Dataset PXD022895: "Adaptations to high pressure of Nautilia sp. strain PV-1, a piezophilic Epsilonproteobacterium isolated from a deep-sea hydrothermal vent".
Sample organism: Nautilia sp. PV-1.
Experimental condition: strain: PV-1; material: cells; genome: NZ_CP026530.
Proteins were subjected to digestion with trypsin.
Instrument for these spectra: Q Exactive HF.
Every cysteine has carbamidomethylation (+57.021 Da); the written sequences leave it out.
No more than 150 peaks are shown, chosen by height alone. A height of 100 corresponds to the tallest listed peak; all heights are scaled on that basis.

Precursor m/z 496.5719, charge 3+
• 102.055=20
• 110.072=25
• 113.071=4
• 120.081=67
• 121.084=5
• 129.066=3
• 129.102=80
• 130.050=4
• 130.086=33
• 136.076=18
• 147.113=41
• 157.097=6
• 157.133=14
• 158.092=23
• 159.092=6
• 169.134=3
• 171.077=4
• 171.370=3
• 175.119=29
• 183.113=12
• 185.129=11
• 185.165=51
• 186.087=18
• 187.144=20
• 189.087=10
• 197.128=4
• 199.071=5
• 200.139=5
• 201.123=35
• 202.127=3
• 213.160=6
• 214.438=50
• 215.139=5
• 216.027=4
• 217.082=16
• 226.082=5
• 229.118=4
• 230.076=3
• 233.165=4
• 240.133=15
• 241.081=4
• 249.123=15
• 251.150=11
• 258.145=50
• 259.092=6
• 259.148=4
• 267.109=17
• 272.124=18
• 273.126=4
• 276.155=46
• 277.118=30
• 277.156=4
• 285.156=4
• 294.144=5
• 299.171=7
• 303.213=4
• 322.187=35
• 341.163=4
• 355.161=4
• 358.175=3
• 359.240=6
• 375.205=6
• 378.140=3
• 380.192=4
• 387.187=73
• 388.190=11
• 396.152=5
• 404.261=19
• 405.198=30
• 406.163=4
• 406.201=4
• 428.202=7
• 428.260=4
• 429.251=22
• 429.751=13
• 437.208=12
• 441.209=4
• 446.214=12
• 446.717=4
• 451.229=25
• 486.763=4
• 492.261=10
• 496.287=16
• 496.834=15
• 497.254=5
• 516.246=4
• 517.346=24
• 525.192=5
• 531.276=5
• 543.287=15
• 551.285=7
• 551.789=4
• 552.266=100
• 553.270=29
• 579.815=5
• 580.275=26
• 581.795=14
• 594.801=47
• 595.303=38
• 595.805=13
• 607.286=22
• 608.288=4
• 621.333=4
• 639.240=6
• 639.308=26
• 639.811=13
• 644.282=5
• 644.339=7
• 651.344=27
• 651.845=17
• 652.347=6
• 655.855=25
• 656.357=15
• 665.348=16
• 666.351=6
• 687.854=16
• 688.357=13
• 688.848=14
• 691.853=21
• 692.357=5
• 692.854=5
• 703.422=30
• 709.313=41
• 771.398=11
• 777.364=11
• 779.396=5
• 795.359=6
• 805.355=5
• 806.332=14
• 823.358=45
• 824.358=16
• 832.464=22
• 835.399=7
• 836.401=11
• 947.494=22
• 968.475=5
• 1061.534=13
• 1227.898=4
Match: ALHEEENIFEEK
Match confidence: near certain
Chemical formula: C65H98N16O24
Calculated mass: 1486.6940 Da
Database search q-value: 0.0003
Protein match: Inositol monophosphatase family (NAMH_0052, B9L786)
Position in protein: 17-28
Measured neutral mass: 1486.694 Da
Peak assignments:
552.266,y4
129.102,y1-H2O
387.187,y3-H2O
120.081,F immonium
258.145,y2-H2O
276.155,y2
823.358,b7
147.113,y1
709.313,b6
322.187,b3
130.086,y1-NH3
405.198,y3
553.270,y4 iso1
580.275,b5
451.229,b4
110.072,H immonium
102.055,E immonium
665.348,y5
824.358,b7 iso1
806.332,b7-NH3
157.133,a2
388.190,y3-H2O iso1
185.129,b2
375.205,internal NIF
666.351,y5 iso1
795.359,a7
121.084,F immonium iso1
396.152,internal HEE
525.192,internal HEEE
779.396,y6
805.355,b7-H2O
355.161,b6++
277.156,y2 iso1
406.201,y3 iso1
259.148,y2-H2O iso1
406.163,internal FEE
380.192,internal LHE
378.140,internal HEE-H2O
Another precursor seems to contribute: IVDTNDEWITKR [z=3] - y1 175.119, b2 213.160, y2 303.213, y3 404.261, y4 517.346, y5 703.422, y6 832.464, y7 947.494, y8 1061.534